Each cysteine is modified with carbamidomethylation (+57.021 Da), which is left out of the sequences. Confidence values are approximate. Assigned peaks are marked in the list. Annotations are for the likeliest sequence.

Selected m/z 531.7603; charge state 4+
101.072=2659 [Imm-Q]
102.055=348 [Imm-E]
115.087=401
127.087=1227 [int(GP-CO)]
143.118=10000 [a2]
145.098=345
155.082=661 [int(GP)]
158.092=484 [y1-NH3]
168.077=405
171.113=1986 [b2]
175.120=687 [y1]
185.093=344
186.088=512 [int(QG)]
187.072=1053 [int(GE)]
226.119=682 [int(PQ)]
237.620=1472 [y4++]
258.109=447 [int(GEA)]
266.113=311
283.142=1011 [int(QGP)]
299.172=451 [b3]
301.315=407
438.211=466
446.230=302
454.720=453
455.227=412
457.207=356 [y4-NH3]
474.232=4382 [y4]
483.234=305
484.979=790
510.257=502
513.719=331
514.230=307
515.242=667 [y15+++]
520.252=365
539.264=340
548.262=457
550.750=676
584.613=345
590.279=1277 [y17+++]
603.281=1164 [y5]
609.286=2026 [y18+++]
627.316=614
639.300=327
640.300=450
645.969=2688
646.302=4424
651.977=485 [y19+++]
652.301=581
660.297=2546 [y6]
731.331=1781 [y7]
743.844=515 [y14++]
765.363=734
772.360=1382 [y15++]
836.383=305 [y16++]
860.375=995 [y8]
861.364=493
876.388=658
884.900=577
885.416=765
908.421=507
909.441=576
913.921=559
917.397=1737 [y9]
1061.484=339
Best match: GIQGPQGP(+15.99)RGDKGEAGEP(+15.99)GER [0.65] or something unlisted [0.35]
Precursor neutral mass: 2123.012 Da

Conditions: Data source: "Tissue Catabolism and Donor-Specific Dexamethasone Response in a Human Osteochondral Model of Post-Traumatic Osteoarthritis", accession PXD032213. The biological material was derived from Homo sapiens. The sample: material: articular cartilage; clinical group: normal (Collins grade 0-1); treatment: no treatment; time: 21 days culture; medium: low-glucose phenol red-free DMEM. Proteolysis was carried out with trypsin. Acquired on Q Exactive HF-X with HCD.